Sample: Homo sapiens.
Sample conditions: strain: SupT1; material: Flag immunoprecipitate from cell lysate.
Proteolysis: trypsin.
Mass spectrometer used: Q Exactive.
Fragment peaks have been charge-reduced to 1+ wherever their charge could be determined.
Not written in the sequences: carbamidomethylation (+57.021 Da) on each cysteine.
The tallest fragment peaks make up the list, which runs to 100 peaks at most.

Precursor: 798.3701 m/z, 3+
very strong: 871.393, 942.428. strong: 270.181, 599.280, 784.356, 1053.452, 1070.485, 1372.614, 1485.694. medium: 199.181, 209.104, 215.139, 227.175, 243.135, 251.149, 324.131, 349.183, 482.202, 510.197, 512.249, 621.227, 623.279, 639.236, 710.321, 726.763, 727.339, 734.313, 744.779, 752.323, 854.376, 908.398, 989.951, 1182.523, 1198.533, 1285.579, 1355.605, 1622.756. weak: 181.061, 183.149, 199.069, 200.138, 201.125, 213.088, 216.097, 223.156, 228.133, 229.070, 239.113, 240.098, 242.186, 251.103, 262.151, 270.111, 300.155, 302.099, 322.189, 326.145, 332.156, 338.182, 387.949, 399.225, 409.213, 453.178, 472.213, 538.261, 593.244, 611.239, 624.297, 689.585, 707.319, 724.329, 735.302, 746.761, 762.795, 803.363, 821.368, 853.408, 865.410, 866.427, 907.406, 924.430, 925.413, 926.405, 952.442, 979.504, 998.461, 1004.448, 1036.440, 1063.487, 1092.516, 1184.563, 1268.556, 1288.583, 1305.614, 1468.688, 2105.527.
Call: [+43.0058]-LLEGEDAHLSSQQASGQSYSSR
Certainty: 0.85
Modifications: carbamylation on the N-terminus
Molecular formula: C97H153N31O40
Calculated monoisotopic mass: 2392.0891 Da
Error: -0.3 ppm
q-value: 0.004
Residues the ladder does not order: L1-L2, G4-A7, S21-R22
What each peak is: 201.13 is internal LS | 209.10 is internal AH | 215.14 is internal LE-CO | 216.10 is internal SQ | 223.16 is internal HL-CO | 242.19 is a2 | 243.14 is internal LE | 251.10 is internal SY | 251.15 is internal HL | 262.15 is y2 | 270.18 is b2 | 300.16 is internal LEG | 302.10 is internal GED | 322.19 is internal AHL | 324.13 is internal DAH | 332.16 is y3-NH3 | 338.18 is internal HLS | 349.18 is y3 | 399.23 is b3 | 512.25 is y4 | 599.28 is y5 | 727.34 is y6 | 784.36 is y7 | 803.36 is y15-NH3^2 | 854.38 is y8-NH3 | 871.39 is y8 | 924.43 is y9-H2O | 925.41 is y9-NH3 | 942.43 is y9 | 1053.45 is y10-NH3 | 1070.49 is y10 | 1198.53 is y11 | 1268.56 is y12-NH3 | 1285.58 is y12 | 1305.61 is b12-H2O | 1372.61 is y13 | 1485.69 is y14 | 1622.76 is y15